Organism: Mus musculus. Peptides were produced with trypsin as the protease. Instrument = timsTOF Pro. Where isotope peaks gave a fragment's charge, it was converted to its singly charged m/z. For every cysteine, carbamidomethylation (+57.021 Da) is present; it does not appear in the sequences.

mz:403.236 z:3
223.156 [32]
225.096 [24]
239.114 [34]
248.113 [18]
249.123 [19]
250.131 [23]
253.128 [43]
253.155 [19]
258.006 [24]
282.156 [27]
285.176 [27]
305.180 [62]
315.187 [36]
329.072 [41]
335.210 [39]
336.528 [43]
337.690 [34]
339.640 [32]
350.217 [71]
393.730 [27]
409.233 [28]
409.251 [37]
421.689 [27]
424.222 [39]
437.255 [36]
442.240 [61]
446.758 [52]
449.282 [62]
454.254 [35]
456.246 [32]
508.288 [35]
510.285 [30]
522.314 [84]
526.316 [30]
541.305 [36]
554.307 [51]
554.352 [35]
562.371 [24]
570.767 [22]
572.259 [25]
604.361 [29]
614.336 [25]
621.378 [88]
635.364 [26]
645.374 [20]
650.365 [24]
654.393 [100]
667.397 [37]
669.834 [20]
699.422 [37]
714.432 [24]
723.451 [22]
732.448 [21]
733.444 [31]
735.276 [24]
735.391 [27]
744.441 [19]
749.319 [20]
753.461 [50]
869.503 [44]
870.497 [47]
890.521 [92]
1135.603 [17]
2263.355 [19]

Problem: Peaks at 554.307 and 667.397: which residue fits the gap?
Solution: The difference is 113.090, which corresponds to leucine or isoleucine (L/I), residue mass 113.084.

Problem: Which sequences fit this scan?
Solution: GFLHVIVHSAK, probability 99%

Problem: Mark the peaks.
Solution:
- y3+, 305.18
- internal LHV, 350.22
- y8-NH3++, 437.26
- y4+, 442.24
- a5+, 526.32
- y5+, 541.31
- b5+, 554.31
- y6+, 654.39
- b6+, 667.40
- y7+, 753.46
- y8+, 890.52

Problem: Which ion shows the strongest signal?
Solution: The identity of the m/z 654.393 peak is y6+: the last 6 residues (IVHSAK), charge 1+.